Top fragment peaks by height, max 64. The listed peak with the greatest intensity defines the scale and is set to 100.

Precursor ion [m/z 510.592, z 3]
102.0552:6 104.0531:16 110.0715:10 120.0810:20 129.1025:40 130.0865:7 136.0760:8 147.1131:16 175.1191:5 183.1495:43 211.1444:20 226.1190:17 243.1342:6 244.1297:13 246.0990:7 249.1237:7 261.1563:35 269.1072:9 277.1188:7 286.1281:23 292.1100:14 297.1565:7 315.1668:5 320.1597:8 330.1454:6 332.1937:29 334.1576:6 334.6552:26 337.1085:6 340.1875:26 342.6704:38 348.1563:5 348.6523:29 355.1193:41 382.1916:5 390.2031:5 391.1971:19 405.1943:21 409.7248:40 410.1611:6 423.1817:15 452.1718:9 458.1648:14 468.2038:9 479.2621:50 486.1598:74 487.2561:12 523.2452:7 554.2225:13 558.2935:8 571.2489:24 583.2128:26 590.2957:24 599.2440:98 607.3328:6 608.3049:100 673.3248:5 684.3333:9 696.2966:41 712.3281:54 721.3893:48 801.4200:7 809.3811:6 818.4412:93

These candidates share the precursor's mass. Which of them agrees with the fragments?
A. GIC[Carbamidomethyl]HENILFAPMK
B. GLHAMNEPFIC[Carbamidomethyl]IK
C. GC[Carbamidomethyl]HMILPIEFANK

C
Number of matched b and y ions: 3 for A, 1 for B and 14 for C.

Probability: 99%
Assignments: 102.0552 is imm E; 104.0531 is imm M; 110.0715 is imm H; 120.0810 is imm F; 129.1025 is y1-H2O; 130.0865 is y1-NH3; 147.1131 is y1; 183.1495 is LP-CO internal; 211.1444 is LP internal; 243.1342 is IE internal; 244.1297 is y2-NH3; 249.1237 is EF-CO internal; 261.1563 is y2; 269.1072 is HM internal; 277.1188 is EF internal; 315.1668 is y3-NH3; 330.1454 is EFA-H2O internal; 332.1937 is y3; 337.1085 is b3-H2O; 340.1875 is PIE internal; 348.1563 is EFA internal; 355.1193 is b3; 382.1916 is HMI internal; 390.2031 is IEF internal; 405.1943 is b7++; 409.7248 is y7++; 458.1648 is a4; 479.2621 is y4; 486.1598 is b4; 487.2561 is PIEF internal; 558.2935 is PIEFA internal; 571.2489 is a5; 590.2957 is y5-H2O; 599.2440 is b5; 608.3049 is y5; 684.3333 is a6; 712.3281 is b6; 721.3893 is y6; 801.4200 is y7-NH3; 809.3811 is b7; 818.4412 is y7